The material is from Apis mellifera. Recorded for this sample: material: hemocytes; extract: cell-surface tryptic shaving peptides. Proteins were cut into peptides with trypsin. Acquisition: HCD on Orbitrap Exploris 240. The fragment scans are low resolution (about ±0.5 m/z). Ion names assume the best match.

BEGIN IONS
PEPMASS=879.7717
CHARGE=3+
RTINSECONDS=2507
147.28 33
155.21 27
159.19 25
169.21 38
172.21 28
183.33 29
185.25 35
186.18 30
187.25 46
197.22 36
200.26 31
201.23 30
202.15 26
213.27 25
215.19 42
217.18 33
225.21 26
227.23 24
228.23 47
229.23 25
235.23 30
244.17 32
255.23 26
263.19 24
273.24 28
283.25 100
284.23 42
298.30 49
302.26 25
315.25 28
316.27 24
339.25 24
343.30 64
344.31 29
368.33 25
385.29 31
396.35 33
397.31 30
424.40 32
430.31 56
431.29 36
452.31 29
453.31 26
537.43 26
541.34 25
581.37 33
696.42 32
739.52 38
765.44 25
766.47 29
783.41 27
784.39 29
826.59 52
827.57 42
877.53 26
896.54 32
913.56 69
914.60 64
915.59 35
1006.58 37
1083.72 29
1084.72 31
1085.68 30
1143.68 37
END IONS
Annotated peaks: 147.28 (y1 +K), 343.30 (y3 +PV), 172.21 (y3++), 430.31 (y4 +S), 826.59 (y8), 913.56 (y9 +S), 1083.72 (y11 +GI), 225.21 (b2 +HS), 339.25 (b3 +N), 452.31 (b4 +I), 581.37 (b5 +E), 696.42 (b6 +D), 783.41 (b7 +S), 896.54 (b8 +I), 228.23 (y2-H2O), 765.44 (b7-H2O), 197.22 (a2)
Top candidate: HSNIEDSINSLTDQGISPAEVSPVK
Est. probability: 99%
Close rivals: none
Chemical formula: C111H181N31O43
Theoretical neutral mass: 2636.2930 Da
Precursor mass error: +0.1 ppm
Cleavages seen: 13 of 24
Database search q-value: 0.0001
From protein: Endoplasmic reticulum lectin 1 (LOC411006, A0A7M7R4S7)
Residues: 315-339